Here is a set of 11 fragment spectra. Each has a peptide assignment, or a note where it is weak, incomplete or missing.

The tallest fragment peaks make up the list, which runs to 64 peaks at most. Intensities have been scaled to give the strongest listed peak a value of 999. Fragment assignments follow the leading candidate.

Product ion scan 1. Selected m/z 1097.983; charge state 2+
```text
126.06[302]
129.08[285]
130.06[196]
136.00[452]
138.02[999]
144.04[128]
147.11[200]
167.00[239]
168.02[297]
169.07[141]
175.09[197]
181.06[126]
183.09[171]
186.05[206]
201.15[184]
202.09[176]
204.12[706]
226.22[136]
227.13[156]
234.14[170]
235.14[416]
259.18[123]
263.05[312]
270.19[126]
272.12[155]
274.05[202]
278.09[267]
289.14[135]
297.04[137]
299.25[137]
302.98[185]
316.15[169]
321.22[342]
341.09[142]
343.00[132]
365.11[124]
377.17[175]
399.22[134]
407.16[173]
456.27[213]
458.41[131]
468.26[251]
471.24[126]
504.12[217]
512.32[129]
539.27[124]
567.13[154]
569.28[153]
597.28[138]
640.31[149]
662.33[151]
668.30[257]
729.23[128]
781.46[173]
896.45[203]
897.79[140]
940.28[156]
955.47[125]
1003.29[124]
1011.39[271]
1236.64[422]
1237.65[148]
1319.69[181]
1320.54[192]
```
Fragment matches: 129.08 [y1-H2O]; 136.00 [imm(Y)]; 147.11 [y1]; 234.14 [y2]; 235.14 [a2]; 263.05 [b2]; 321.22 [y3]; 377.17 [b3]; 468.26 [y4]; 597.28 [y5]; 662.33 [b7-NH3]; 668.30 [y6]; 781.46 [y7]; 896.45 [y8]; 1011.39 [y9]; 1236.64 [y11]; 1237.65 [y11 M+1]; 1319.69 [y12-H3PO4]
Best hit: VYNSSGAVT(ph)PQDDLAEFSSK, probability 0.90

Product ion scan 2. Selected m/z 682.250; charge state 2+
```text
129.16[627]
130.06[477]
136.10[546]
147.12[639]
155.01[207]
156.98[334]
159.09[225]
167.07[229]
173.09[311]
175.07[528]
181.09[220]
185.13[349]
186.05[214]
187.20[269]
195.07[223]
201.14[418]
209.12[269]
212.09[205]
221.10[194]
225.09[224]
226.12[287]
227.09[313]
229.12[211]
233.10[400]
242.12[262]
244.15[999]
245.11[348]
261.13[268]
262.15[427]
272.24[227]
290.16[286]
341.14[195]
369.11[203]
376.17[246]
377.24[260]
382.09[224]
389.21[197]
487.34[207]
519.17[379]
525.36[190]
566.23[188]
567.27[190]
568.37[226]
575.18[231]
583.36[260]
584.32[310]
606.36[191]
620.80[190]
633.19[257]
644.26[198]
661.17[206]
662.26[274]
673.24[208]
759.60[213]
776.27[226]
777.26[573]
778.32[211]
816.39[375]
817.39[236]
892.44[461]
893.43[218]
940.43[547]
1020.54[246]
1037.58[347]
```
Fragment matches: 129.16 [y1-H2O]; 136.10 [imm(Y)]; 147.12 [y1]; 201.14 [a2]; 229.12 [b2]; 262.15 [y2]; 377.24 [y3]; 568.37 [y9++]; 575.18 [y5-H3PO4]; 633.19 [prec-H3PO4++]; 662.26 [y6-H3PO4]; 777.26 [y7-H3PO4]; 778.32 [y7-H3PO4 M+1]; 940.43 [y8-H3PO4]; 1037.58 [y9-H3PO4]
Best hit: LDPYDSS(ph)EDDK, probability 0.80; or LDPYDS(ph)SEDDK, probability 0.20

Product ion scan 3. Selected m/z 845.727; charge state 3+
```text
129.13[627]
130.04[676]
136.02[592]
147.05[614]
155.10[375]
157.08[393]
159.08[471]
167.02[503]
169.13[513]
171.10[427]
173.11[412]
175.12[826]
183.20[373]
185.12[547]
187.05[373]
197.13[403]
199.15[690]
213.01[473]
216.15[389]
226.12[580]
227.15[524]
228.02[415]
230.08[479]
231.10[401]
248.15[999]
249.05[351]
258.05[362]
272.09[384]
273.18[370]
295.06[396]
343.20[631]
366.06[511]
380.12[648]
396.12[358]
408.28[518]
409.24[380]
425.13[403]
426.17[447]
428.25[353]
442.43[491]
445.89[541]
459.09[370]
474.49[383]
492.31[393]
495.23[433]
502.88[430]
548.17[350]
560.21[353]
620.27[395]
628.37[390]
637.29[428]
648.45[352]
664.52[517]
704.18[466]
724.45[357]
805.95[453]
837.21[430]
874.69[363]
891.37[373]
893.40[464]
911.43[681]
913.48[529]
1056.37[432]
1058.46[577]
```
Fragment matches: 129.13 [y1-H2O]; 147.05 [y1]; 171.10 [b2]; 248.15 [y2]; 343.20 [b4]; 492.31 [y4]; 620.27 [y5]; 911.43 [y8]; 1058.46 [y9]
Best hit: LGGDVSPTQIDVS(ph)QFGSFKEDTK, probability 0.40; or LGGDVS(ph)PTQIDVSQFGSFKEDTK, probability 0.35; or LGGDVSPT(ph)QIDVSQFGSFKEDTK, probability 0.15

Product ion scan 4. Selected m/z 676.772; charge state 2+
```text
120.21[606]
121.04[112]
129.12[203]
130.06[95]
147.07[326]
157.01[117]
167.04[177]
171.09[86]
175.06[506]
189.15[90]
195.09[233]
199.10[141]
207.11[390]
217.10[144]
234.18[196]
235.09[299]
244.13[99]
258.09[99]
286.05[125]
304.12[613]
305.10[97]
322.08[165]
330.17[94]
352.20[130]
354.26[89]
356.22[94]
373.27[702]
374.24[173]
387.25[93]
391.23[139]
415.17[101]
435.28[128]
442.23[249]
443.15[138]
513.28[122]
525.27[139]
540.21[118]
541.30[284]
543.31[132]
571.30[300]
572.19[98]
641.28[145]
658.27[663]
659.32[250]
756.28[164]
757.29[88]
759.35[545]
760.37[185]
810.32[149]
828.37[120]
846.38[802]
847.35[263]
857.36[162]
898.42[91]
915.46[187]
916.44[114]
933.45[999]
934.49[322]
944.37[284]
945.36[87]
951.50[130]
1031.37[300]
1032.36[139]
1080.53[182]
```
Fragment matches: 120.21 [imm(F)]; 147.07 [a2]; 157.01 [b2-H2O]; 175.06 [y1 or b2]; 304.12 [b3-H2O]; 322.08 [b3]; 356.22 [y3-NH3]; 373.27 [y3]; 374.24 [y3 M+1]; 391.23 [b4-H2O]; 442.23 [y4-H3PO4]; 540.21 [y4]; 571.30 [y5-H3PO4]; 572.19 [y5-H3PO4 M+1]; 658.27 [y6-H3PO4]; 659.32 [y6-H3PO4 M+1]; 756.28 [y6]; 757.29 [y6 M+1]; 759.35 [y7-H3PO4]; 760.37 [y7-H3PO4 M+1]; 846.38 [y8-H3PO4]; 847.35 [y8-H3PO4 M+1]; 857.36 [y7]; 933.45 [y9-H3PO4]; 934.49 [y9-H3PO4 M+1]; 944.37 [y8]; 945.36 [y8 M+1]; 1031.37 [y9]; 1032.36 [y9 M+1]; 1080.53 [y10-H3PO4 or b11-H3PO4]
Best hit: SSFSSTSES(ph)PTR, probability 0.98

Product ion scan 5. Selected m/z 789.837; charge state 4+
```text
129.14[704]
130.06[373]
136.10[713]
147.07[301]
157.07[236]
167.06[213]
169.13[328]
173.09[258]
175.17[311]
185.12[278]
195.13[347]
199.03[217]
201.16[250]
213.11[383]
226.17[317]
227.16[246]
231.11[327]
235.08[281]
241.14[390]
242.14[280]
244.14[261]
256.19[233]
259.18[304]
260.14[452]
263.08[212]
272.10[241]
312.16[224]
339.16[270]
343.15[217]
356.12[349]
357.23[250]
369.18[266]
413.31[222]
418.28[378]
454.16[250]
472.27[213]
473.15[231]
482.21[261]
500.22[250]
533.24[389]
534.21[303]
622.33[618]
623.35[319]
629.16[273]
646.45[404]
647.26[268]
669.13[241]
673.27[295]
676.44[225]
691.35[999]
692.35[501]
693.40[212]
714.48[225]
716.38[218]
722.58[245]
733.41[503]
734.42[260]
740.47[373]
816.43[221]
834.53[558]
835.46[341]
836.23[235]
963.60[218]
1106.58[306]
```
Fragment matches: nothing assigned
Best hit: unassigned

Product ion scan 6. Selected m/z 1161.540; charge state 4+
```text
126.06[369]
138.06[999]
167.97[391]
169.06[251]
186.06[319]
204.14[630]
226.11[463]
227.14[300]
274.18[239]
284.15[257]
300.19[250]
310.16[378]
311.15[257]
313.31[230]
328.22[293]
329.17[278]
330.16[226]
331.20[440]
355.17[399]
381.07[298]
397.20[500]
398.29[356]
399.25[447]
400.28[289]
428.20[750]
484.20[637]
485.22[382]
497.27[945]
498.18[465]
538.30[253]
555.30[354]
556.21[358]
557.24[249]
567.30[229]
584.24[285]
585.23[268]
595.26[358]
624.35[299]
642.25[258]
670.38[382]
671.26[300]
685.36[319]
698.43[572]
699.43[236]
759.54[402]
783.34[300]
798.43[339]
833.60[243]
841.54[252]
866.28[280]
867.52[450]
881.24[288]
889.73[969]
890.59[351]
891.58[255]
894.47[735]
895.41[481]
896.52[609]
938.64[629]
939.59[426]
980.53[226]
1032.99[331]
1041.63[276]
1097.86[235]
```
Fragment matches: nothing assigned
Best hit: no reliable match

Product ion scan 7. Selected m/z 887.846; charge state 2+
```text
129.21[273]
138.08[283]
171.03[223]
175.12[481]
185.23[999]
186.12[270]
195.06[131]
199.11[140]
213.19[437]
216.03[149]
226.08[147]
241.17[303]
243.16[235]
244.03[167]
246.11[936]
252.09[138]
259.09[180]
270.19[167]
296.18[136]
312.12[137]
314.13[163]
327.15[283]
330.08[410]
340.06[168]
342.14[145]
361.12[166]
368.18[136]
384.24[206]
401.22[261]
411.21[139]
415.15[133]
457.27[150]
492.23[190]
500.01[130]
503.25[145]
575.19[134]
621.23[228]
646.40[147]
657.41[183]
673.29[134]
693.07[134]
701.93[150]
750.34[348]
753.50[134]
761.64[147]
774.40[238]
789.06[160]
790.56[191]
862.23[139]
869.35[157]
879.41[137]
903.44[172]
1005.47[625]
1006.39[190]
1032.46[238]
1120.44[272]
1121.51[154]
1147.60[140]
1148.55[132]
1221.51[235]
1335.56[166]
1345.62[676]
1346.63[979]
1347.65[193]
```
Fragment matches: 175.12 [y1]; 185.23 [a2]; 195.06 [b2-H2O]; 213.19 [b2]; 246.11 [y2]; 314.13 [a3]; 342.14 [b3]; 361.12 [y3]; 492.23 [y4]; 503.25 [y9-H3PO4++]; 621.23 [y5]; 750.34 [y6]; 1005.47 [y9-H3PO4]; 1006.39 [y9-H3PO4 M+1]; 1120.44 [y10-H3PO4]; 1121.51 [y10-H3PO4 M+1]; 1221.51 [y11-H3PO4]; 1335.56 [y12-H3PO4]
Best hit: VIENTDGS(ph)EEEMDAR, probability 0.95

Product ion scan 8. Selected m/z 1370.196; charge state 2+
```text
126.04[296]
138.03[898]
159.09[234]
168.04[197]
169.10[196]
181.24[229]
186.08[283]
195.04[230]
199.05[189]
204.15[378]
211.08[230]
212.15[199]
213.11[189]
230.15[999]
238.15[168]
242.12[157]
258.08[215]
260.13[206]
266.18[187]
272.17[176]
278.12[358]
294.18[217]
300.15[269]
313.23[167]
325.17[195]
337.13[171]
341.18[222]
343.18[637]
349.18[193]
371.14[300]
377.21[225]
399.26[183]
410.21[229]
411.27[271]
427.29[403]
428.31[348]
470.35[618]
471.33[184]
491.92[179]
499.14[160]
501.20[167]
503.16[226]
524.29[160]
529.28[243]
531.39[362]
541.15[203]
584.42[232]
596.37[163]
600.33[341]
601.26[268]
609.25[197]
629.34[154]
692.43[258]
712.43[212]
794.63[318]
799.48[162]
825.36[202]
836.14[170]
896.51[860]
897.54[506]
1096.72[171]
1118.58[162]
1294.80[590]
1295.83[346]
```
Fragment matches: nothing assigned
Best hit: unidentified

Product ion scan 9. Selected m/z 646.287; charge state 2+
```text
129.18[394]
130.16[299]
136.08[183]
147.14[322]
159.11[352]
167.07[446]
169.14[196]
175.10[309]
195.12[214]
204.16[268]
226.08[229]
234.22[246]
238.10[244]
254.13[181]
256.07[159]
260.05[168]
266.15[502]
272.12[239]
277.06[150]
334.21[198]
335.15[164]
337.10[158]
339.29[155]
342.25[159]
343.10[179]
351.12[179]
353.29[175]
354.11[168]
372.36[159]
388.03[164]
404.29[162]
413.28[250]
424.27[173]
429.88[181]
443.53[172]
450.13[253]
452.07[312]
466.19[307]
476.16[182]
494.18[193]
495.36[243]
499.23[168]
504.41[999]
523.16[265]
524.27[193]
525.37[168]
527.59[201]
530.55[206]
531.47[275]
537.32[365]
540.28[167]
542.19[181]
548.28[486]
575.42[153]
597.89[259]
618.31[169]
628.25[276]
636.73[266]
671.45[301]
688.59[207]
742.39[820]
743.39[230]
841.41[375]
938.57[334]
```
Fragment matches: 159.11 [a2]; 169.14 [b2-H2O]; 175.10 [y1]; 256.07 [b3-H3PO4]; 353.29 [b4-H3PO4]; 413.28 [y3]; 504.41 [y9-H3PO4++]; 542.19 [y4]; 671.45 [y5]; 742.39 [y6]; 743.39 [y6 M+1]; 841.41 [y7]; 938.57 [y8]
Best hit: SVS(ph)PVAEEHTR, probability 0.85; or S(ph)VSPVAEEHTR, probability 0.10

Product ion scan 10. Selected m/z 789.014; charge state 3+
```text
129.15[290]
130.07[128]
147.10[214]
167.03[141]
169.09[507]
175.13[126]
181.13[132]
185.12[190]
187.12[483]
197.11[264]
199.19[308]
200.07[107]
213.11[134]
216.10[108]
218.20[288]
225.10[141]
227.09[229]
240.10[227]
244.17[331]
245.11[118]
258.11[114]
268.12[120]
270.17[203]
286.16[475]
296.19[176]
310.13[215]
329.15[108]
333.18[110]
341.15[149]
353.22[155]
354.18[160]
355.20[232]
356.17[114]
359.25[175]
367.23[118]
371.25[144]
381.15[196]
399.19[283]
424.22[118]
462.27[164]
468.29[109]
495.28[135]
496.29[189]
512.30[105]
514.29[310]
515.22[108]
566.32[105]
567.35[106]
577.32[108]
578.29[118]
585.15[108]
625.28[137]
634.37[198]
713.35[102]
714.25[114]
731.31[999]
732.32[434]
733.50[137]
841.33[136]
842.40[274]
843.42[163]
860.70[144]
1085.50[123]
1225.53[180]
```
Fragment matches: nothing assigned
Best hit: no peptide assigned

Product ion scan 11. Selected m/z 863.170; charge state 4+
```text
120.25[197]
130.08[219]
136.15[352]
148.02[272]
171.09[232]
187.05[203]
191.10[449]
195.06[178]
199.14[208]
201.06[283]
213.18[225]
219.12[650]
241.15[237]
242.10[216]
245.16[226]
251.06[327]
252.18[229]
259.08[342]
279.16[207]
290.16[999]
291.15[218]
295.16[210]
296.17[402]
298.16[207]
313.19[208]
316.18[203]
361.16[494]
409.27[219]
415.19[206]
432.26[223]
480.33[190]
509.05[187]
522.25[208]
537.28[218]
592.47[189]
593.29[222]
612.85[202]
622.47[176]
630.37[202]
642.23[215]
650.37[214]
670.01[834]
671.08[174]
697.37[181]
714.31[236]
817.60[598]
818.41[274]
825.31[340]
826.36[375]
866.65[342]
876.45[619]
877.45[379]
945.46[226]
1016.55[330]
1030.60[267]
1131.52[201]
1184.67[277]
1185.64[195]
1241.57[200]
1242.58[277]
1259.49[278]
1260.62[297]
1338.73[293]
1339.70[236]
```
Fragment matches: 120.25 [imm(F)]; 191.10 [a2]; 201.06 [b2-H2O]; 219.12 [b2]; 290.16 [b3]; 361.16 [b4]; 409.27 [y3]; 432.26 [a5]; 509.05 [y9-H3PO4++]; 522.25 [y4]; 593.29 [y10++ or y11-H3PO4++]; 630.37 [a7]; 650.37 [y5]; 670.01 [y13-H3PO4++]; 817.60 [y16-H3PO4++]; 866.65 [y16++]; 876.45 [y7]; 877.45 [y7 M+1]; 945.46 [y8-H3PO4]; 1016.55 [y19++ or y9-H3PO4]; 1030.60 [y29+++]; 1184.67 [y11-H3PO4]; 1241.57 [y12-H3PO4]; 1338.73 [y13-H3PO4]
Best hit: AFAAVPTVHPPENSATQPPTPGPAAS(ph)PEQLSFR, probability 0.98

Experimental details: The sample material stems from Mus musculus. Instrument used: Orbitrap Fusion Lumos. Fragment tolerance: 0.5 m/z.